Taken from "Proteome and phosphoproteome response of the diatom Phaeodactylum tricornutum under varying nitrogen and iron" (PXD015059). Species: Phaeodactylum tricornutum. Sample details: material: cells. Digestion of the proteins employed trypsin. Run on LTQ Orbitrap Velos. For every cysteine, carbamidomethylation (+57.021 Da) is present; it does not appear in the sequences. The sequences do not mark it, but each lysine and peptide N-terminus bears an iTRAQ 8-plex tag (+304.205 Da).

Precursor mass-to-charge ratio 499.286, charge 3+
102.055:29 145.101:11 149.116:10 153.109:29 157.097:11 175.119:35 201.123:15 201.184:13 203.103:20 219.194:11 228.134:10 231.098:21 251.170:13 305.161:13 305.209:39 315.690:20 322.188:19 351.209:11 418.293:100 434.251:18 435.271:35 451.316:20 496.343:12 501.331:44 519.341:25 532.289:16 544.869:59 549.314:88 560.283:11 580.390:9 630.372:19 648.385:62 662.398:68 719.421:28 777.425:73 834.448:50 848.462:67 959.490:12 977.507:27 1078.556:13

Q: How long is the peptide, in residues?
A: Number of residues: 10.

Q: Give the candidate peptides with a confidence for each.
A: ITEADLNLFR [99%]

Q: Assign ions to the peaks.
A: 175.119 -> y1 | 322.188 -> y2 | 435.271 -> y3 | 549.314 -> y4 | 662.398 -> y5 | 777.425 -> y6 | 848.462 -> y7 | 977.507 -> y8 | 1078.556 -> y9 | 418.293 -> b1 | 519.341 -> b2 | 648.385 -> b3 | 719.421 -> b4 | 834.448 -> b5 | 305.161 -> y2-NH3 | 532.289 -> y4-NH3 | 959.490 -> y8-H2O | 501.331 -> b2-H2O | 630.372 -> b3-H2O | 203.103 -> int(TE-CO) | 228.134 -> int(LN) | 231.098 -> int(TE) | 102.055 -> immonium E

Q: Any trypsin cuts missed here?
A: The peptide contains none.

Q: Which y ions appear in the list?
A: y1, y2, y3, y4, y5, y6, y7, y8 and y9.

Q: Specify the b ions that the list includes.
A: b1, b2, b3, b4 and b5.